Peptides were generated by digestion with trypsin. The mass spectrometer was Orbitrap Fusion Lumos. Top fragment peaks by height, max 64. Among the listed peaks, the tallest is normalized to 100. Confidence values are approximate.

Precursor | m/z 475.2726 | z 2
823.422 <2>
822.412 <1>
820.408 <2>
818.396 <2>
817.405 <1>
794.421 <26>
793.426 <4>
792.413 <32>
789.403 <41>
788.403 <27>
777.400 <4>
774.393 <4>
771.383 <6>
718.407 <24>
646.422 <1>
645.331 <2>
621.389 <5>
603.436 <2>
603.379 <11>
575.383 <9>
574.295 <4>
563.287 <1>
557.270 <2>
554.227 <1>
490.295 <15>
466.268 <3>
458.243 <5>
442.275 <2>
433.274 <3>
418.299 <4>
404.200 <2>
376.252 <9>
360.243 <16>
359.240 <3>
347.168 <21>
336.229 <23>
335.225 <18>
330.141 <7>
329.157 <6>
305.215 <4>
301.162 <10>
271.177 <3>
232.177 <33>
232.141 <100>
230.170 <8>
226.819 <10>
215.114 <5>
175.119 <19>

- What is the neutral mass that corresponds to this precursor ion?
  In daltons, 948.531, from (m/z − 1.00728) × 2.

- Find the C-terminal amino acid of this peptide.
  R (arginine).

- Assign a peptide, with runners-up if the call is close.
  {"(tmtpro)-AGGLN(deam)GR": "firm, 99%"}

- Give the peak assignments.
  175.119 -> y1, 215.114 -> y2-NH3, 232.141 -> y2, 305.215 -> tag ion, 329.157 -> y3-H2O, 330.141 -> y3-NH3, 347.168 -> y3, 376.252 -> b1, 433.274 -> b2, 466.268 -> parent-H2O(2+), 490.295 -> b3, 557.270 -> y6-NH3, 574.295 -> y6, 575.383 -> a4, 603.379 -> b4, 718.407 -> b5